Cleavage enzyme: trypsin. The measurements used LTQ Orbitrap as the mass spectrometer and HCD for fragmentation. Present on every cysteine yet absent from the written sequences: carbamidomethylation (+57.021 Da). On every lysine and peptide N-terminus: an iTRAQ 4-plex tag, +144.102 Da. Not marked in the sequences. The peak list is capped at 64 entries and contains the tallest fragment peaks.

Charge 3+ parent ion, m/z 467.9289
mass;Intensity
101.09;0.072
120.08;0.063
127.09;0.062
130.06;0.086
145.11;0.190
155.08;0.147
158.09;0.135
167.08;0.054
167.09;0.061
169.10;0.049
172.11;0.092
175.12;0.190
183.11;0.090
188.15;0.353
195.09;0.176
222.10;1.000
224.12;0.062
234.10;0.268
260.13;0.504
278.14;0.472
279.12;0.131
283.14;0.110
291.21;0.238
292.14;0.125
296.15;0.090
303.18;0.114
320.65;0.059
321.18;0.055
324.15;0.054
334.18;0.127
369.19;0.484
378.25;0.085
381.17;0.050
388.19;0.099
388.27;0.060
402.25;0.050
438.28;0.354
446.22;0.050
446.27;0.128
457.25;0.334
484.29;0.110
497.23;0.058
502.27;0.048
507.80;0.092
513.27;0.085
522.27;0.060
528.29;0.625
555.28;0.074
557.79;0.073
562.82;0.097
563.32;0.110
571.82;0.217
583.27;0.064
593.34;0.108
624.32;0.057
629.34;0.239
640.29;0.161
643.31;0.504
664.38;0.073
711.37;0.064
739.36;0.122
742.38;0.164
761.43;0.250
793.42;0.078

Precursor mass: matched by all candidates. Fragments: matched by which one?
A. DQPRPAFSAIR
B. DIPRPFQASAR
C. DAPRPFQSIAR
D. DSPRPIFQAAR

DQPRPAFSAIR, option A. b and y ion matches: 12 for A, 3 for B, 5 for C and 3 for D.

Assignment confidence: 99%
Marked peaks: 120.08 = imm. F | 145.11 = intact tag | 158.09 = y(1)-NH3 | 175.12 = y(1) | 260.13 = b(1) | 321.18 = b(4)²⁺ | 388.19 = b(2) | 446.27 = y(4) | 457.25 = a(3) | 507.80 = y(9)²⁺ | 513.27 = b(8)-H2O²⁺ | 522.27 = b(8)²⁺ | 557.79 = b(9)²⁺ | 562.82 = y(10)-H2O²⁺ | 563.32 = y(10)-H2O²⁺ 13C | 571.82 = y(10)²⁺ | 593.34 = y(5) | 624.32 = b(4)-NH3 | 664.38 = y(6) | 761.43 = y(7)